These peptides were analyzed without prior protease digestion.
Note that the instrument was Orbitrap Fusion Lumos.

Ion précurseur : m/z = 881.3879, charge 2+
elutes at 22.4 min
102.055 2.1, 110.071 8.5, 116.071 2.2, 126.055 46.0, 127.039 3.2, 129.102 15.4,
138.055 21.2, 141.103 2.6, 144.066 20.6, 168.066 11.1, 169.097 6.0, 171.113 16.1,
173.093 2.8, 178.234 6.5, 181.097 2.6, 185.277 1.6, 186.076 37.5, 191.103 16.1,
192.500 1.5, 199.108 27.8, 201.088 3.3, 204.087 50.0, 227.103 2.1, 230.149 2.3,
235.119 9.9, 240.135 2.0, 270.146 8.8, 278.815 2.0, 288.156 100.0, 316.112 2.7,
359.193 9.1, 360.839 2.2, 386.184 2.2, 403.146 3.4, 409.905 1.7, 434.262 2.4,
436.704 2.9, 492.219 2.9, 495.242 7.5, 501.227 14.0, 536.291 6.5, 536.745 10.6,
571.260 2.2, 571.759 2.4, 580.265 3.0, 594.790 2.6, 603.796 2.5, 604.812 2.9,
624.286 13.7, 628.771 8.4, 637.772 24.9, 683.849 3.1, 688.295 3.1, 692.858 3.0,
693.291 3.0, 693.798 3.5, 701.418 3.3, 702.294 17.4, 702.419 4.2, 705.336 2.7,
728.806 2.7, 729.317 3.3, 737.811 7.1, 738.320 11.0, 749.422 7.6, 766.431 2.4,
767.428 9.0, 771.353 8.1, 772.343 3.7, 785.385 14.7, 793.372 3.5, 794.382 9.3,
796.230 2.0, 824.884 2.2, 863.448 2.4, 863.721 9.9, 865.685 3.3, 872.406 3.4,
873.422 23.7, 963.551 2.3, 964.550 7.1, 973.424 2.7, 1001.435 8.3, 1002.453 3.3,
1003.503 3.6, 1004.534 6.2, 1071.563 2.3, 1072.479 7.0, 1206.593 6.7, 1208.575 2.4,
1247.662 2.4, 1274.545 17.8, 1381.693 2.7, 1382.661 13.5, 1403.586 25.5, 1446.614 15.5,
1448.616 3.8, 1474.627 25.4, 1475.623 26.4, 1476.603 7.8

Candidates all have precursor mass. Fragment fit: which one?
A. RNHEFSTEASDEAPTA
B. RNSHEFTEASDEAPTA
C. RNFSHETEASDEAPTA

Option B.

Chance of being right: 99%
Fragment matches: 102.055 Imm-E, 110.071 Imm-H, 173.093 y2-18, 191.103 y2, 270.146 y3-18, 288.156 y3, 316.112 int DEA, 359.193 y4, 403.146 int EASD, 492.219 b8-18^2, 495.242 b4, 501.227 b8^2, 536.745 b9^2, 571.260 b10-18^2, 571.759 b10-18^2+i, 580.265 b10^2, 624.286 b5, 628.771 b11-18^2, 637.772 b11^2, 693.291 b12-18^2, 693.798 y13-18^2, 702.294 b12^2, 728.806 b13-18^2, 737.811 b13^2, 771.353 b6, 872.406 b7, 973.424 y10-18, 1001.435 b8, 1072.479 b9, 1274.545 b11, 1403.586 b12, 1474.627 b13, 1475.623 b13+i